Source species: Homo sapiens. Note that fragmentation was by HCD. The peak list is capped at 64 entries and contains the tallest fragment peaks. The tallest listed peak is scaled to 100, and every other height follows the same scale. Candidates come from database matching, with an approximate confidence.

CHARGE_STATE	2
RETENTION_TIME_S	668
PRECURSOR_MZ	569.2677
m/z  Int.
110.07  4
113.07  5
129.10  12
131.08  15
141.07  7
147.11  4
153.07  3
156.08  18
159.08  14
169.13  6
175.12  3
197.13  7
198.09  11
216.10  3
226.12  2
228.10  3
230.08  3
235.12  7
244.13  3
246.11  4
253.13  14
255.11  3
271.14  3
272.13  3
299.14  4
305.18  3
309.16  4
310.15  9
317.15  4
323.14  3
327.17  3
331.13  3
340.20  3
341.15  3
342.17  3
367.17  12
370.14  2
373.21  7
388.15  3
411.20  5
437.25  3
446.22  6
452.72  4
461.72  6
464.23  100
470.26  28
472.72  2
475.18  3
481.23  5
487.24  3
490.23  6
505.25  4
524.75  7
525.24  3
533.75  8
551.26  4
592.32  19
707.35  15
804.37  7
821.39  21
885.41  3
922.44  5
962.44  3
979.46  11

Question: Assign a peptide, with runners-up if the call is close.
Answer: ASGTNDKPGGPH
Reliability: firm
Competing matches: none close

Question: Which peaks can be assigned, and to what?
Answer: H immonium at 110.07, a2 at 131.08, b2-H2O at 141.07, y1 at 156.08, b2 at 159.08, b3-H2O at 198.09, b3 at 216.10, int(SGT-H2O) at 228.10, int(ND) at 230.08, y2-H2O at 235.12, int(DK) at 244.13, int(SGT) at 246.11, y2 at 253.13, b4-H2O at 299.14, int(PGGP) at 309.16, y3 at 310.15, b4 at 317.15, int(TND) at 331.13, int(KPGG) at 340.20, y4 at 367.17, int(GTND) at 388.15, y8++ at 411.20, y9-H2O++ at 452.72, y9++ at 461.72, y5 at 464.23, y10-H2O++ at 481.23, y10++ at 490.23, y11-H2O++ at 524.75, y11-NH3++ at 525.24, y11++ at 533.75, y6 at 592.32, y7 at 707.35, y8-NH3 at 804.37, y8 at 821.39, b10 at 885.41, y9 at 922.44, y10-NH3 at 962.44, y10 at 979.46

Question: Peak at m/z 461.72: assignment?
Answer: m/z 461.72 is assigned as y9++, that is, the last 9 residues (TNDKPGGPH), charge 2+.